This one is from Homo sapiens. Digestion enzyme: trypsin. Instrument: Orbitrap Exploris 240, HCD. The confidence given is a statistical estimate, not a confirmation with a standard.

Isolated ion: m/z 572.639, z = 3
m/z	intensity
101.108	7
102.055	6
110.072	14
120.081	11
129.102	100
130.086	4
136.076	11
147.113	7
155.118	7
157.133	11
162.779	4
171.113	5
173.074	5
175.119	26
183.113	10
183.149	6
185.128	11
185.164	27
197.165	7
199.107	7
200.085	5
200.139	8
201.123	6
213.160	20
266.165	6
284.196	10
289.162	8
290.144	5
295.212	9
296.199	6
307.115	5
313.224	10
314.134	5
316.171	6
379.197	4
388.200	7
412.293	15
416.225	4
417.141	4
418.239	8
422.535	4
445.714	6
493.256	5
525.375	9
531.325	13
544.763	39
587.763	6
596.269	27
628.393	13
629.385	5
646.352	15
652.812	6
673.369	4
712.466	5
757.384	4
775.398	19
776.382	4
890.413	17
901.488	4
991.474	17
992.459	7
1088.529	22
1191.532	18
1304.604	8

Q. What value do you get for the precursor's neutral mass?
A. 1714.895 Da, i.e. (m/z − 1.00728) × 3.

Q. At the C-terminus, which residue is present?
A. R = arginine.

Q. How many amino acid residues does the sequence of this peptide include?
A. Its length is 15 residues.

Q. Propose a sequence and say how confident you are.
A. KAIVICPTDEDLKDR
Match confidence: 0.99
Next best: none

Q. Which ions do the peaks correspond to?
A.
544.763,y9²⁺
596.269,y10²⁺
185.164,internal IV-CO
175.119,y1
1088.529,y9
213.160,internal IV
775.398,y6
1191.532,y10
890.413,y7
991.474,y8
646.352,y5
412.293,b4
628.393,b6
531.325,y4
185.128,internal AI
157.133,internal AI-CO
183.113,b2-NH3
313.224,b3
284.196,internal AIV
525.375,b5
295.212,b3-H2O
418.239,y3
200.139,b2
1304.604,y11
101.108,a1
199.107,internal PT
388.200,y6²⁺
587.763,y10-NH3²⁺
102.055,immonium E
445.714,y7²⁺
296.199,b3-NH3
652.812,y11²⁺
316.171,internal VIC
266.165,y4²⁺
171.113,internal PT-CO
314.134,internal PTD
290.144,y2
379.197,y6-H2O²⁺
417.141,internal CPTD
757.384,y6-H2O